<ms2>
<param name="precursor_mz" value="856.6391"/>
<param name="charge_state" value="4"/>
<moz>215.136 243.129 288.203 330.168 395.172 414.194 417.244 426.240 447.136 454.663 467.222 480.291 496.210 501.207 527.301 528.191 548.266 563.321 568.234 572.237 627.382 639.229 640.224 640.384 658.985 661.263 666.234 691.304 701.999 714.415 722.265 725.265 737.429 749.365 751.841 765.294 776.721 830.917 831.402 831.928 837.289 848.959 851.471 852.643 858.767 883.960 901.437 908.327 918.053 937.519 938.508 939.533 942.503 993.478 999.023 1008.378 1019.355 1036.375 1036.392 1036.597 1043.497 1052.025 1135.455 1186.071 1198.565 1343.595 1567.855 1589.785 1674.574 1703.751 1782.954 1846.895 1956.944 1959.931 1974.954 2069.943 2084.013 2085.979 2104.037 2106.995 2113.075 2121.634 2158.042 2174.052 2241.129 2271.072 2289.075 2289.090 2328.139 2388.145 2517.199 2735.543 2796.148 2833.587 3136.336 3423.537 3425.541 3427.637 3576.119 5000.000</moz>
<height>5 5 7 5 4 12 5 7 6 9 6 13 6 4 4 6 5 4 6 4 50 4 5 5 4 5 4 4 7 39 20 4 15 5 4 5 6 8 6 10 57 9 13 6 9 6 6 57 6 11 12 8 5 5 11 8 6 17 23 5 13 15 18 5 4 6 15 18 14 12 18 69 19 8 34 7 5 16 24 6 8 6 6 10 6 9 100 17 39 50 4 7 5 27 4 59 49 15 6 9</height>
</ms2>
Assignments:
  288.20 y2 +LR
  417.24 y3 +E
  627.38 y5 +PI
  714.42 y6 +S
  851.47 y7 +H
  426.24 y7^2+
  938.51 y8 +S
  1589.79 y13
  830.92 y14^2+ +A
  1846.90 y15 +W
  1974.95 y16 +Q
  658.99 y16^3+
  1052.03 y17^2+ +Q
  2174.05 y18 +A
  2271.07 y19 +N[Ammonia-loss]
  3136.34 b26
  1956.94 y16-H2O
  2085.98 y17-NH3
  1043.50 y17-NH3^2+
  722.27 b5-H2O
  837.29 b6-H2O
  908.33 b7-H2O
  1036.38 b8-H2O
  1135.46 b9-H2O
  3423.54 parent
  501.21 int QWAD
Matches:
* M[Oxidation]EWNYDAQVN[Ammonia-loss]AQQWADKC[Carbamidomethyl]TFSHSPIELR - very low, 30%
* anything else - medium, 70%
Measured neutral mass: 3422.527 Da

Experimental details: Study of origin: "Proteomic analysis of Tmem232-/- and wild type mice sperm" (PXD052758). The sample derives from Mus musculus. Sample details: material: sperm from caudal epididymis; time: 8 weeks old; multiplexed genotypes: Tmem232 knockout and wild type. The protein sample was treated with trypsin for digestion. Acquired on timsTOF Pro. These are deconvoluted peaks, so an ion of higher charge, the precursor included, can appear at its 1+ m/z.